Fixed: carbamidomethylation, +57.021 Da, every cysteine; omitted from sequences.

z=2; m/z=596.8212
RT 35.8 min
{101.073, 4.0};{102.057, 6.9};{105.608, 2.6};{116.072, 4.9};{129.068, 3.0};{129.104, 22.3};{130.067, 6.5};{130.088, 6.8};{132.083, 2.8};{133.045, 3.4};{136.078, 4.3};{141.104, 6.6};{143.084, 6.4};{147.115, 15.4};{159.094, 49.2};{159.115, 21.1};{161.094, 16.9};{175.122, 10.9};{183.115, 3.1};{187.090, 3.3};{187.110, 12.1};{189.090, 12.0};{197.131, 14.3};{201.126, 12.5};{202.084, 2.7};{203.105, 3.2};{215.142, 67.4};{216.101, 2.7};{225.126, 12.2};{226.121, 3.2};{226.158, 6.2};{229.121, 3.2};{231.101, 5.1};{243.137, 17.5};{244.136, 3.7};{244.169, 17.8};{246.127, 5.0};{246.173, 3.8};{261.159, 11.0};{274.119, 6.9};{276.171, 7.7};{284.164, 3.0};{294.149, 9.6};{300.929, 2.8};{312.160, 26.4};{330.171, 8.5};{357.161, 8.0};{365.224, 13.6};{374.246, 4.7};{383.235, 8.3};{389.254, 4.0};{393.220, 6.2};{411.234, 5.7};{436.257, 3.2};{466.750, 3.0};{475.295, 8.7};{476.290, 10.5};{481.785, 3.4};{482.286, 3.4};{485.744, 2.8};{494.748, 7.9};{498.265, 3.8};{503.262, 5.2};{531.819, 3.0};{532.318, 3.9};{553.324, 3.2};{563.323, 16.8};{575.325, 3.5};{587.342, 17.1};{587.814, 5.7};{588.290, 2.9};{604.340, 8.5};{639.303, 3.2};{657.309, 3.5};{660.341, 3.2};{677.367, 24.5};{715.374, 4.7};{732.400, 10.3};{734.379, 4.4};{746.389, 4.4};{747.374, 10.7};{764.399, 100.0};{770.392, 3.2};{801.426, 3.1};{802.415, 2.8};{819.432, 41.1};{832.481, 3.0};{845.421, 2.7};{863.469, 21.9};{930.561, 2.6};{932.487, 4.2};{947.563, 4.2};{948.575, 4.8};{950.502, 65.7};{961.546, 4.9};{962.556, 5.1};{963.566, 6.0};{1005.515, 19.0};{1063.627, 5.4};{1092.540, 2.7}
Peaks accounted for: y1 175.122, y2 276.171, y3 389.254, y4 476.290, y5 563.323, y6 677.367, y7 764.399, y8 863.469, y9 950.502, b2 243.137, b3 330.171, y6-NH3 660.341, y7-H2O 746.389, y7-NH3 747.374, y9-H2O 932.487, y9-H2O++ 466.750, b2-H2O 225.126, b3-H2O 312.160, b5-H2O 498.265, a1 102.057, a2 215.142, precursor-H2O++ 587.814, internal SV-CO 159.115, internal LS-H2O 183.115, internal SV 187.110, internal LS 201.126, internal SN 202.084
Assignment: ELSVSNSSITR - very high, 99%
Modified residues: none
Precursor mass error: +15.3 ppm
Share of listed intensity explained: 48%
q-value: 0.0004
Protein's organism: Carnobacterium maltaromaticum
Measured neutral mass: 1191.628 Da
Apparently also in the isolation window: TSWSQETLNK (2+), giving y1 147.115, b2 189.090, y2 261.159, y3 374.246, y4 475.295, y5 604.340, y6 732.400, y7 819.432, y8 1005.515, y9 1092.540

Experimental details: Experimental condition: material: bacterial cells; medium: meat simulation medium; time: exponential growth phase. The sample was digested using trypsin. Tandem mass spectra were obtained on Q Exactive HF-X by means of HCD fragmentation.